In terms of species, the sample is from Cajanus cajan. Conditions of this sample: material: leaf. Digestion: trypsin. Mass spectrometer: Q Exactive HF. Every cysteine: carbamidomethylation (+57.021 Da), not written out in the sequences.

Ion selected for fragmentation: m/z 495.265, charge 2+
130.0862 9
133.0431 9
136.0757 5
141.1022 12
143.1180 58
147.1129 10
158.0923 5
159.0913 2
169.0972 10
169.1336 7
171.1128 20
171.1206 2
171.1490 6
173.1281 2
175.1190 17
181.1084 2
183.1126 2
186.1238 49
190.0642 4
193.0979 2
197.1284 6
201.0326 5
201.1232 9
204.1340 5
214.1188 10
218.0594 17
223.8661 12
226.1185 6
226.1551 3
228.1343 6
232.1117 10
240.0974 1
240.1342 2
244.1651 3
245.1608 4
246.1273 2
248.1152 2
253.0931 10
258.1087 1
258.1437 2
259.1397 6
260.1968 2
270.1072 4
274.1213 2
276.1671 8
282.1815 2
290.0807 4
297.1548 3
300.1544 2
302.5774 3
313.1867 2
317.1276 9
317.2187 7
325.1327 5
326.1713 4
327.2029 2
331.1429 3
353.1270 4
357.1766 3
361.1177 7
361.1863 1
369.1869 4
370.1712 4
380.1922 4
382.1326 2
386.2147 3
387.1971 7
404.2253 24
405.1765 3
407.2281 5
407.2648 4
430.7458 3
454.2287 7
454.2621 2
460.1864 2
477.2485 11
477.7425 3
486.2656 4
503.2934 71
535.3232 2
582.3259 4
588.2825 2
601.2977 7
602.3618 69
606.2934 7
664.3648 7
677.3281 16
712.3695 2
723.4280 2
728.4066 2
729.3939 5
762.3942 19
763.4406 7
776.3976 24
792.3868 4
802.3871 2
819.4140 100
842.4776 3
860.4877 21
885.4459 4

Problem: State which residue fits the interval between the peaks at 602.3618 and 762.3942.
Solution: Observed 160.0324, residue mass 160.0306, matched to cysteine (C) with carbamidomethylation.

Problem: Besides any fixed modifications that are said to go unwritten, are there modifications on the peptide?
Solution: None to report.

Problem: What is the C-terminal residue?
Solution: The residue is arginine (R).

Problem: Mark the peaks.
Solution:
175.12 y1
276.17 y2
404.23 y3
503.29 y4
602.36 y5
762.39 y6
819.41 y7
171.11 b2
228.13 b3
158.09 y1-NH3
259.14 y2-NH3
386.21 y3-H2O
387.20 y3-NH3
802.39 y7-NH3
143.12 a2
190.06 int. GC-CO
218.06 int. GC
317.13 int. GCV
327.20 int. VVQ
331.14 int. LGC
133.04 immonium C(cam)

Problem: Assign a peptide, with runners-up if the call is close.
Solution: GLGCVVQTR [very strong]
Probably mixed in: KPVEQFLK [z=2] - y1 147.11, b2 226.16, y2 260.20, y3 407.26, y4 535.32, b5 582.33, y5 664.36, b6 729.39, b7 842.48, y7 860.49